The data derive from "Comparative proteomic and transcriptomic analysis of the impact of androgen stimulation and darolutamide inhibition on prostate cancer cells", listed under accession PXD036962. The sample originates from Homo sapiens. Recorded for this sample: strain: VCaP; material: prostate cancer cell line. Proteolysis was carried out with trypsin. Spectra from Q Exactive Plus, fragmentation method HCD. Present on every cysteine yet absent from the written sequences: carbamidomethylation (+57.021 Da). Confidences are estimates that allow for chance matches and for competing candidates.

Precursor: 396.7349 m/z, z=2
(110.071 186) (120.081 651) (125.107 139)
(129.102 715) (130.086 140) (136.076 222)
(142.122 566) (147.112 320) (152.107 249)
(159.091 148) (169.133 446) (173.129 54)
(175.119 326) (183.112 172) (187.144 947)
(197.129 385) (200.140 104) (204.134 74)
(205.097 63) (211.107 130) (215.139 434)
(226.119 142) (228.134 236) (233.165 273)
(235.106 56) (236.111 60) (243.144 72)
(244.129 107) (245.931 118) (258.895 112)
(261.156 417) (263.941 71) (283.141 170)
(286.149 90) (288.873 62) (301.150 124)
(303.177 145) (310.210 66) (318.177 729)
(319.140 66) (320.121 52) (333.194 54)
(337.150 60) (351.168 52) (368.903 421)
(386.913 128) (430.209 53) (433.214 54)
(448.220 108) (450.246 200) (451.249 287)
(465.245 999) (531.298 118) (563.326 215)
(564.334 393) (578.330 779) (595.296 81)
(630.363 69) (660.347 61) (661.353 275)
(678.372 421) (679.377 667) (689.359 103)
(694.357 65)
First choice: LTLFGNK (secure)
Modified residues: none; Formula: C37H61N9O10; Calculated mass: 791.4541 Da; Mass error: +1.4 ppm; Matched intensity: 51%; Bond coverage: 6 of 6; Protein's organism: Homo sapiens; Measured neutral mass: 791.455 Da; Residues whose order the peaks leave open: none
Fragment matches: 120.081 is imm. F, 129.102 is y1-H2O, 130.086 is y1-NH3, 147.112 is y1, 187.144 is a2, 197.129 is b2-H2O, 205.097 is internal-FG, 215.139 is b2, 243.144 is y2-H2O, 244.129 is y2-NH3, 261.156 is y2, 301.150 is y3-NH3, 310.210 is b3-H2O, 318.177 is y3, 319.140 is internal-FGN, 448.220 is y4-NH3, 465.245 is y4, 578.330 is y5, 679.377 is y6